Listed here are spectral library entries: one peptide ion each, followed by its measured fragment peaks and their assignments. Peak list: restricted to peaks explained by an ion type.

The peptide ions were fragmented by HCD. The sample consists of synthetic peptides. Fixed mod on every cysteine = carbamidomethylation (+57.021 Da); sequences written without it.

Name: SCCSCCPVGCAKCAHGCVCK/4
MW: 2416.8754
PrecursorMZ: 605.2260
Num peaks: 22
129.102 10 y1-H2O+
133.043 27 immonium C(cam)
220.075 14 a2+
248.070 38 b2+
408.102 14 b3+
469.859 7 y12+++
535.238 13 y14+++
583.469 15 y19++++
588.577 18 y15+++
595.771 7 y10++
623.259 13 y5+
641.925 23 y16+++
670.931 34 y17+++
675.780 14 y11++
704.291 77 y12++
724.277 100 y18+++
753.827 10 y13++
802.352 88 y14++
815.192 12 b6+
882.368 30 y15++
962.378 13 y16++
1005.905 9 y17++
Assignment confidence: 99%